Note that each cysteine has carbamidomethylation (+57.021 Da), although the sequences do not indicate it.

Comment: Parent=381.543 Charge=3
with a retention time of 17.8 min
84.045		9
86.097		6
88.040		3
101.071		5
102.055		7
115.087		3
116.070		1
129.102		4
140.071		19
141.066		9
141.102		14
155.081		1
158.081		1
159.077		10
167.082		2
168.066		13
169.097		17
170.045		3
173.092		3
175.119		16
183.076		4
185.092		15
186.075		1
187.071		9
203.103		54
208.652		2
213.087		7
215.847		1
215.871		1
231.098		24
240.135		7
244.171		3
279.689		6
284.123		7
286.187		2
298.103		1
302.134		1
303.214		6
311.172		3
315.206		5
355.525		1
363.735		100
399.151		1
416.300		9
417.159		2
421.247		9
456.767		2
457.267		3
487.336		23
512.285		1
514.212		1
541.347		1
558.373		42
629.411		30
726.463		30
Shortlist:
1. TEADPAAAIKR (0.99)
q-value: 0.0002
Residues whose order the peaks leave open: T1-E2
Identified fragments: imm. E-H2O (84.05) | imm. L/I (86.10) | imm. D (88.04) | imm. E (102.06) | PA-CO internal (141.10) | AD-CO internal (159.08) | PA internal (169.10) | y1 (175.12) | AD internal (187.07) | a2 (203.10) | y3 2+ (208.65) | b2-H2O (213.09) | b2 (231.10) | PAA internal (240.14) | y4 2+ (244.17) | y5 2+ (279.69) | b3-H2O (284.12) | y2-NH3 (286.19) | b3 (302.13) | y2 (303.21) | PAAA internal (311.17) | y6 2+ (315.21) | y7 2+ (363.74) | b4-H2O (399.15) | y3 (416.30) | b4 (417.16) | y8 2+ (421.25) | y9 2+ (456.77) | y4 (487.34) | y10-H2O 2+ (512.29) | b5 (514.21) | y5-NH3 (541.35) | y5 (558.37) | y6 (629.41) | y7 (726.46)

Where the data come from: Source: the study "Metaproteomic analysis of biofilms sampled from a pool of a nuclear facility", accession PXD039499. For digestion, trypsin was used. Instrument = Q Exactive HF.